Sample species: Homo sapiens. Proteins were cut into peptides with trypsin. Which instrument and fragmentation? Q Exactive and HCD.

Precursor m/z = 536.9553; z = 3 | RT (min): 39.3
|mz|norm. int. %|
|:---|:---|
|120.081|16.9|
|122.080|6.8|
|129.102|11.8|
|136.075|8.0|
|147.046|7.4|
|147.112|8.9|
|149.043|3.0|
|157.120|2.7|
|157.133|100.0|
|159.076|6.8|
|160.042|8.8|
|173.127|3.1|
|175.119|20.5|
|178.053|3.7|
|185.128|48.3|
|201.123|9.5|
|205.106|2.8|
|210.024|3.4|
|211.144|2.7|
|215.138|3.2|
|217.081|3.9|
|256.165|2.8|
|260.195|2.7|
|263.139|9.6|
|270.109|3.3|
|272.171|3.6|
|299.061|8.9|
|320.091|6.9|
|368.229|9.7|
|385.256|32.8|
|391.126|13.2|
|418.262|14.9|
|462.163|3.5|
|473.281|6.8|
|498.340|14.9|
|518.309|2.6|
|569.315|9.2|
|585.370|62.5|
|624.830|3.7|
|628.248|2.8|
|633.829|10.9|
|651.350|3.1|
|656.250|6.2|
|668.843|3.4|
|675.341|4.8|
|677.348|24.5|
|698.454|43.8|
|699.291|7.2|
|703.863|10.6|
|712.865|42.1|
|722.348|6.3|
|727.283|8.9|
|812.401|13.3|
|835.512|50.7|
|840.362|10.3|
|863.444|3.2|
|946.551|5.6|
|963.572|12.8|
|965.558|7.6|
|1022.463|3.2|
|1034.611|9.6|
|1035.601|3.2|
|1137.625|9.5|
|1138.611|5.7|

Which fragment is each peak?
175.119 = y1, 385.256 = y3, 498.340 = y4, 585.370 = y5, 698.454 = y6, 835.512 = y7, 418.262 = y7^2, 963.572 = y8, 1034.611 = y9, 1137.625 = y10, 569.315 = y10^2, 633.829 = y11^2, 677.348 = y12^2, 712.865 = y13^2, 185.128 = b2, 256.165 = b3, 368.229 = y3-NH3, 946.551 = y8-NH3, 473.281 = y8-H2O^2, 624.830 = y11-H2O^2, 668.843 = y12-NH3^2, 703.863 = y13-H2O^2, 157.133 = a2, 159.076 = internal AS, 173.127 = internal LS-CO, 201.123 = internal LS, 211.144 = internal LP, 217.081 = internal SE, 320.091 = internal SEC, 391.126 = internal ASEC

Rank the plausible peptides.
ALASECAQHLSLPLR
Posterior probability: 0.99
Other candidates: n/a

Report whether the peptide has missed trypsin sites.
Missed cleavages: none.